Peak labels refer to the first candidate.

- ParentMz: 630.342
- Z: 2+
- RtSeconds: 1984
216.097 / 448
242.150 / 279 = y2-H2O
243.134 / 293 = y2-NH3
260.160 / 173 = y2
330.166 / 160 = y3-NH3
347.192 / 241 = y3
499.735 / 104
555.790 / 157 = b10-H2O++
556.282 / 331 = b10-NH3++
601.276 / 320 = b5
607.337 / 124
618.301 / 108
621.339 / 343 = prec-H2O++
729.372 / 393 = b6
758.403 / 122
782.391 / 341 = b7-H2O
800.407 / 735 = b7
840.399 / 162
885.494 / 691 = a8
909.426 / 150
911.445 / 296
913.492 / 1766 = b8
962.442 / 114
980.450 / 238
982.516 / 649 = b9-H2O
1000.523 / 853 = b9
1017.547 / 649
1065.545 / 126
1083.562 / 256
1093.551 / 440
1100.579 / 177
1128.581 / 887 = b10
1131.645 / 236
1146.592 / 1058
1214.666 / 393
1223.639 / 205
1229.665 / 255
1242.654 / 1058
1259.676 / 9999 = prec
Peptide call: SPRMEKALSQL (confidence 0.99)
Molecular formula: C53H94N16O17S
Calculated monoisotopic mass: 1258.6704 Da
Intensity explained: 73%
Bond coverage: 6 of 10
Observed mass: 1258.669 Da
Order taken from the database: S1-E5

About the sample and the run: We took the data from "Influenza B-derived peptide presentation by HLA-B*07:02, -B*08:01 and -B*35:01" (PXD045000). Source species: Homo sapiens. Cryomilled cell lysis, HLA-I immunoaffinity purification with W6/32, acid elution, RP-HPLC fractionation pooled into 9 pools, iRT peptides spiked; DDA LC-MS/MS on Q Exactive Plus. Conditions of this sample: strain: C1R.B*07:02; material: B-lymphoblastoid cells; genotype: transfected with HLA-B*07:02; treatment: uninfected; extract: HLA class I peptides immunopurified with W6/32 antibody; fraction: pool 8. The peptides went into the measurement without being digested by a protease.